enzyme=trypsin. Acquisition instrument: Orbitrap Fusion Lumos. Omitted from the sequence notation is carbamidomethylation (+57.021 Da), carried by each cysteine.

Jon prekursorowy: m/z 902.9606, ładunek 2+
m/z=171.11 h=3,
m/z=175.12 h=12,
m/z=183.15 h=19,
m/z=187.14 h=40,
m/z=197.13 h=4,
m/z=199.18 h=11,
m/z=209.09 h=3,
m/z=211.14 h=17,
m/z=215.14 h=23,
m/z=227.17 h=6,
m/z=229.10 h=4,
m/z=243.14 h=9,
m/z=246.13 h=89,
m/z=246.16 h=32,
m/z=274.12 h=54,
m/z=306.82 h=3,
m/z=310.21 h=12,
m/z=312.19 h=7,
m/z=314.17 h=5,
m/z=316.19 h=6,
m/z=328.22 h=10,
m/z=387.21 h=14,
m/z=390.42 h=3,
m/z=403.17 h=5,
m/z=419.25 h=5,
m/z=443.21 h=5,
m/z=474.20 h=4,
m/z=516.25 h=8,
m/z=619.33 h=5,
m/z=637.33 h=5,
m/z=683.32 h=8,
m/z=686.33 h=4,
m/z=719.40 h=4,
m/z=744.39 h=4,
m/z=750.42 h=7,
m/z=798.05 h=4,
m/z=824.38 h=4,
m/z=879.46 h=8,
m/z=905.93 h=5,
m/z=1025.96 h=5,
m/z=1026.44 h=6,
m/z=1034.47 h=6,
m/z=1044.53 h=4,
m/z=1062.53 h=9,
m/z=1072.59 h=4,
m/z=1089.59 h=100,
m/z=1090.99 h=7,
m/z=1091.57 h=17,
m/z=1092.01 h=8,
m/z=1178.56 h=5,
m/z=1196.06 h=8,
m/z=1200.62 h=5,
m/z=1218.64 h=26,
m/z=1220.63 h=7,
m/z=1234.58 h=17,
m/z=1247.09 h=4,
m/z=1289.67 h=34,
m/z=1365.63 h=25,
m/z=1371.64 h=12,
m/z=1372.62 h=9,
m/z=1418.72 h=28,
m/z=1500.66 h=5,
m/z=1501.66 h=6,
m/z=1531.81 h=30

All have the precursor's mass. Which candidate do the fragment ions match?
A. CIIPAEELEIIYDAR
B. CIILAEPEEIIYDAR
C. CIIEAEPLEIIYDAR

CIIEAEPLEIIYDAR, choice C. Looking at matched b and y ions, we get 9 for A, 10 for B and 12 for C.

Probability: 0.99
Ion assignments: 175.12 is y1, 183.15 is PL-CO internal, 199.18 is II-CO internal, 211.14 is PL internal, 215.14 is IE-CO internal, 227.17 is II internal, 243.14 is IE internal, 246.13 is a2, 246.16 is y2, 274.12 is b2, 314.17 is IEA internal, 387.21 is b3, 443.21 is IEAE internal, 516.25 is b4, 637.33 is y5, 879.46 is y7, 1089.59 is y9, 1200.62 is y10-H2O, 1218.64 is y10, 1289.67 is y11, 1418.72 is y12, 1531.81 is y13